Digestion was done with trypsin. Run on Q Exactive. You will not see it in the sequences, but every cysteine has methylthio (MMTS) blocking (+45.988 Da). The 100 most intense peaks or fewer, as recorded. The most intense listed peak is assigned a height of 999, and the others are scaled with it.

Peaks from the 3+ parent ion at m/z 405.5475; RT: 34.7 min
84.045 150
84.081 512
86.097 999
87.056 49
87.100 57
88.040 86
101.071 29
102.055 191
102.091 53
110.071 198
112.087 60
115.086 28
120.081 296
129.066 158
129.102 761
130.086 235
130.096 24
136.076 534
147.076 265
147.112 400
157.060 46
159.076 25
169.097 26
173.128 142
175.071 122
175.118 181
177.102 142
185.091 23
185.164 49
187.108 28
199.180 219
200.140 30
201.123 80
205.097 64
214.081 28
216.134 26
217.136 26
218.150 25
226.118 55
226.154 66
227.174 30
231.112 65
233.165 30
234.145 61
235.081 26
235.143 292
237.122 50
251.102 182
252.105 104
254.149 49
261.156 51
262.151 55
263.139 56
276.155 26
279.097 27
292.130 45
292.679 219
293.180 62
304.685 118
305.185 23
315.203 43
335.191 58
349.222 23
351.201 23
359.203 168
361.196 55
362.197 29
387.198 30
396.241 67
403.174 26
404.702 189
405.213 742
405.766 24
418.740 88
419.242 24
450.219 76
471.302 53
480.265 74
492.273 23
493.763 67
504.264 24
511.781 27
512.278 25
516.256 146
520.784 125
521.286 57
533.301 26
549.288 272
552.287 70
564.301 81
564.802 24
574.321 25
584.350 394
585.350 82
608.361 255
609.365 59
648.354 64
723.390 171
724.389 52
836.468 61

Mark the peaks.
y1 = 147.112 | y2 = 218.150 | y3 = 315.203 | y4 = 471.302 | y5 = 608.361 | y5++ = 304.685 | y6 = 723.390 | y7 = 836.468 | y7++ = 418.740 | y8++ = 492.273 | y9++ = 520.784 | y10++ = 564.301 | b2 = 175.071 | y1-H2O = 129.102 | y1-NH3 = 130.086 | y2-H2O = 200.140 | y2-NH3 = 201.123 | y9-H2O++ = 511.781 | b2-H2O = 157.060 | b3-H2O = 214.081 | a2 = 147.076 | SGF internal = 292.130 | SGFI internal = 405.213 | imm. K-NH3 = 84.081 | imm. L/I = 86.097 | imm. D = 88.040 | imm. H = 110.071 | imm. R-NH3 = 112.087 | imm. F = 120.081 | imm. L/I isotope = 87.100 | y5++ isotope = 305.185 | y7++ isotope = 419.242 | y9-H2O++ isotope = 512.278 | y9++ isotope = 521.286 | y10++ isotope = 564.802 | y5 isotope = 609.365 | y6 isotope = 724.389

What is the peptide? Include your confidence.
SSGFIDHRPAK
Confidence: very high, 99%

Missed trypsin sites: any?
None.

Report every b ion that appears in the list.
b2.

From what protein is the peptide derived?
Probable ATP-dependent RNA helicase DHR1 (ECM16, Q04217), residues 209 to 219.

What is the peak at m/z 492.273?
The peak at m/z 492.273 is y8++: the last 8 residues (FIDHRPAK), charge 2+.